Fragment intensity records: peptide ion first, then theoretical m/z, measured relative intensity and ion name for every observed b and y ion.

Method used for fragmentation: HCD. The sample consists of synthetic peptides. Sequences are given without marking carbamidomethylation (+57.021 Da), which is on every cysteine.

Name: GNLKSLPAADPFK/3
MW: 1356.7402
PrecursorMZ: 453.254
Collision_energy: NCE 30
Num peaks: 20
147.113 17 y1+
172.072 13 b2+
196.121 1 y3++
285.156 7 b3+
294.181 13 y2+
355.713 5 b7++
373.198 35 y7++
391.234 100 y3+
413.251 6 b4+
484.264 1 b10++
500.283 14 b5+
506.261 11 y4+
537.303 2 y10++
577.298 30 y5+
593.845 2 y11++
613.367 40 b6+
648.335 43 y6+
745.388 30 y7+
781.457 4 b8+
945.504 4 y9+

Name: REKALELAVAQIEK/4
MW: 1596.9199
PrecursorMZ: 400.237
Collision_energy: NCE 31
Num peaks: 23
147.113 93 y1+
259.153 10 y4++
276.155 51 y2+
286.151 15 b2+
294.671 6 y5++
299.687 5 b5++
364.208 28 b6++
389.239 90 y3+
414.246 18 b3+
420.751 46 b7++
456.269 100 b8++
481.280 6 y13+++
485.283 25 b4+
505.803 32 b9++
517.298 40 y4+
541.322 7 b10++
557.329 9 y10++
588.335 79 y5+
598.367 15 b5+
687.404 11 y6+
727.410 28 b6+
840.494 8 b7+
911.531 21 b8+

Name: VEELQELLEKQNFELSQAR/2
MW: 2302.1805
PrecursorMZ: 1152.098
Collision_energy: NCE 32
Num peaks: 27
175.119 30 y1+
229.118 50 b2+
246.156 20 y2+
358.161 80 b3+
374.215 20 y3+
461.247 50 y4+
471.245 40 b4+
574.331 50 y5+
599.304 20 b5+
703.373 30 y6+
728.346 60 b6+
788.428 10 y13++
841.430 40 b7+
850.442 30 y7+
916.979 20 y15++
954.514 20 b8+
964.485 70 y8+
965.494 40 b16++
973.521 30 y16++
1038.042 20 y17++
1083.557 10 b9+
1092.543 100 y9+
1220.638 90 y10+
1339.710 10 b11+
1349.681 80 y11+
1462.765 50 y12+
1575.849 20 y13+

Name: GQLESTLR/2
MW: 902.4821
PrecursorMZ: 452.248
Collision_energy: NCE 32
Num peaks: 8
175.119 11 y1+
186.087 57 b2+
288.203 4 y2+
299.171 5 b3+
389.251 7 y3+
476.283 50 y4+
605.325 67 y5+
718.409 100 y6+

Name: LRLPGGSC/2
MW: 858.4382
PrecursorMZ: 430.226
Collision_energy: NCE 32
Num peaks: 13
179.048 100 y1+
266.081 22 y2+
270.192 28 b2+
323.102 2 y3+
341.206 3 b7++
380.123 3 y4+
383.277 21 b3+
477.176 12 y5+
537.351 14 b5+
590.260 3 y6+
594.372 33 b6+
681.404 28 b7+
746.361 5 y7+

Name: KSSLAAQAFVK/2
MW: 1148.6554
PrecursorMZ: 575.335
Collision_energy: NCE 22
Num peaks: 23
147.113 57 y1+
216.134 39 b2+
246.181 31 y2+
303.166 6 b3+
379.214 10 b8++
393.250 12 y3+
416.250 12 b4+
452.748 12 b9++
464.287 10 y4+
487.287 18 b5+
502.282 8 b10++
511.287 4 y10++
558.325 12 b6+
592.345 10 y5+
663.382 27 y6+
686.383 4 b7+
734.420 33 y7+
757.420 10 b8+
847.504 10 y8+
904.489 22 b9+
934.536 39 y9+
1003.557 35 b10+
1021.568 100 y10+

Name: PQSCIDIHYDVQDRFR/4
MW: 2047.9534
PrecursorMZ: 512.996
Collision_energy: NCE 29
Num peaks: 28
175.119 6 y1+
226.119 22 b2+
239.648 10 y3++
313.151 5 b3+
322.187 1 y2+
361.191 2 y5++
410.725 36 y6++
412.535 57 y9+++
450.230 54 y10+++
468.238 14 y7++
473.181 9 b4+
478.288 10 y3+
488.572 8 y11+++
526.267 6 y12+++
549.770 100 y8++
579.611 8 y13+++
608.621 37 y14+++
615.266 6 b10++
618.299 62 y9++
651.307 5 y15+++
674.841 32 y10++
701.292 33 b6+
732.355 53 y11++
788.897 36 y12++
814.376 5 b7+
820.442 3 y6+
868.912 10 y13++
912.428 5 y14++

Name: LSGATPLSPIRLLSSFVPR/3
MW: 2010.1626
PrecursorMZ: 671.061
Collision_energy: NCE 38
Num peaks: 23
175.119 5 y1+
201.123 9 b2+
258.145 5 b3+
272.172 9 y2+
329.182 3 b4+
371.240 2 y3+
430.230 2 b5+
518.309 2 y4+
537.825 1 y9++
605.341 3 y5+
642.893 11 y11++
686.409 18 y12++
692.373 7 y6+
742.951 12 y13++
791.477 100 y14++
805.457 4 y7+
820.972 3 b16++
842.001 17 y15++
877.520 6 y16++
906.031 36 y17++
918.541 5 y8+
949.547 31 y18++
1284.779 1 y11+

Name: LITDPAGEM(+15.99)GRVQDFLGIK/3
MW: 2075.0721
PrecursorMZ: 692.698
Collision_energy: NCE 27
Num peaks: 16
147.113 3 y1+
227.175 32 b2+
260.197 1 y2+
317.218 3 y3+
328.223 4 b3+
430.302 1 y4+
443.250 5 b4+
577.371 7 y5+
640.345 1 y11++
692.398 4 y6+
733.377 6 y13++
768.896 5 y14++
817.422 100 y15++
874.935 18 y16++
925.459 95 y17++
982.001 5 y18++

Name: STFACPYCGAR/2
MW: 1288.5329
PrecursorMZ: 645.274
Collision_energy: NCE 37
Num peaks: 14
175.119 32 y1+
189.087 8 b2+
246.156 4 y2+
303.178 7 y3+
336.155 10 b3+
362.166 5 y6++
407.193 5 b4+
442.181 4 y7++
463.208 10 y4+
626.271 10 y5+
723.324 100 y6+
883.355 41 y7+
954.392 36 y8+
1101.460 12 y9+

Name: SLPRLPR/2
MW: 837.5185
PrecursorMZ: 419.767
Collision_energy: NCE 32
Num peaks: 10
175.119 78 y1+
201.123 44 b2+
272.172 25 y2+
319.708 100 y5++
376.250 14 y6++
385.256 36 y3+
454.277 17 b4+
567.361 11 b5+
638.410 42 y5+
664.414 8 b6+